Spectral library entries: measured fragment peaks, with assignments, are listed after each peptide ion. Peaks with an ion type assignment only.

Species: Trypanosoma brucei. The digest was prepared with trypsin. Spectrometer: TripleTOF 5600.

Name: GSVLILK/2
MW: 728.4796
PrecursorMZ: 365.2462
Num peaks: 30
117.066 6 a2
129.103 3 y1-H2O
130.087 2 y1-NH3
145.062 12 b2
147.113 8 y1
159.115 3 int. SV-CO
185.166 3 int. VL-CO
187.112 2 int. SV
199.182 4 int. LI-CO
213.161 5 int. VL
226.120 18 b3-H2O
227.177 8 int. LI
242.188 2 y2-H2O
244.130 9 b3
260.198 22 y2
293.222 12 y5++
326.248 4 int. VLI
329.219 2 a4
339.205 2 b4-H2O
356.242 27 prec-H2O++
357.213 8 b4
373.281 33 y3
442.305 2 a5
452.287 4 b5-H2O
470.298 8 b5
486.366 100 y4
565.372 3 b6-H2O
583.378 5 b6
585.432 98 y5
672.469 4 y6
Confidence: very strong

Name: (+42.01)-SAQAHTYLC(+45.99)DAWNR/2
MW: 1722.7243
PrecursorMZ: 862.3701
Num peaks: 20
200.106 9 int. AQ
329.145 35 b3
400.186 28 b4
509.245 14 a5
537.244 24 b5
546.281 72 y4
638.295 34 b6
653.779 16 y10-H2O++
661.298 12 y5
783.346 14 b7-H2O
801.359 13 b7
810.303 30 y6
914.434 11 b8
923.392 29 y7
1086.452 81 y8
1178.459 24 b10
1187.504 96 y9
1249.494 13 b11
1324.560 100 y10
1395.603 31 y11
Confidence: very strong